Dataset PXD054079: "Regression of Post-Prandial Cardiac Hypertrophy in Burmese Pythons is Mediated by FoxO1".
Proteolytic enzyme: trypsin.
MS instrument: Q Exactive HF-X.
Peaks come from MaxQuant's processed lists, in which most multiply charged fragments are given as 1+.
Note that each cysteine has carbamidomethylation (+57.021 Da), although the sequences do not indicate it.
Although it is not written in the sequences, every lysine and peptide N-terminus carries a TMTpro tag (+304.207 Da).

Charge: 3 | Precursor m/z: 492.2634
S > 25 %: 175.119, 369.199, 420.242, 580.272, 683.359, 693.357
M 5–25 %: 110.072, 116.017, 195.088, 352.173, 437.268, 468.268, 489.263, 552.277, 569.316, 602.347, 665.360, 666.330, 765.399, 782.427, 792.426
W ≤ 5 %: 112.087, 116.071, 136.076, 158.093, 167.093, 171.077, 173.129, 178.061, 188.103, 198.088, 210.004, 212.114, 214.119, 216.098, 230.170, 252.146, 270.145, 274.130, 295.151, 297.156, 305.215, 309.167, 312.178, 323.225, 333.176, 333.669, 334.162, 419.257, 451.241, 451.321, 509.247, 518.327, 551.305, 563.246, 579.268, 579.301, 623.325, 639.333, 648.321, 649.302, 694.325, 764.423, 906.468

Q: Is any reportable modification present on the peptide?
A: No, none to report.

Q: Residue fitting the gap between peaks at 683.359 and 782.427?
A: The observed gap, 99.068, agrees with the residue mass of valine (V), 99.068.

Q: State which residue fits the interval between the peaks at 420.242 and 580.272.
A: The spacing of 160.030 matches cysteine (C) with carbamidomethylation, whose residue mass is 160.031.

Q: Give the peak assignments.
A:
m/z 110.07: immonium H
m/z 112.09: immonium R-17
m/z 158.09: y1-17
m/z 167.09: int. GH-28
m/z 175.12: y1
m/z 188.10: int. NT-28
m/z 195.09: int. GH
m/z 198.09: int. NT-18
m/z 214.12: int. VN
m/z 216.10: int. NT
m/z 295.15: y2-17
m/z 305.22: whole tag
m/z 312.18: y2
m/z 333.18: y6-18^2
m/z 333.67: y6-17^2
m/z 352.17: y3-17
m/z 369.20: y3
m/z 420.24: b1
m/z 451.24: y4-17
m/z 468.27: y4
m/z 551.31: y5-18
m/z 552.28: a2
m/z 569.32: y5
m/z 580.27: b2
m/z 665.36: a3
m/z 666.33: y6-17
m/z 683.36: y6
m/z 693.36: b3
m/z 764.42: y7-18
m/z 765.40: y7-17
m/z 782.43: y7
m/z 792.43: b4
m/z 906.47: b5

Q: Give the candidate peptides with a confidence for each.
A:
1. DCLVNTVGHR (almost certain)

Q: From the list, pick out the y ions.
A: y1, y2, y3, y4, y5, y6 and y7.

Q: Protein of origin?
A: Enoyl-CoA delta isomerase 1, mitochondrial (ECI1, A0A9F2R561), residues 106 to 115.

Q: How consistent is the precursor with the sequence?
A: The mass error is +0.1 ppm, as the calculated m/z is 492.2634.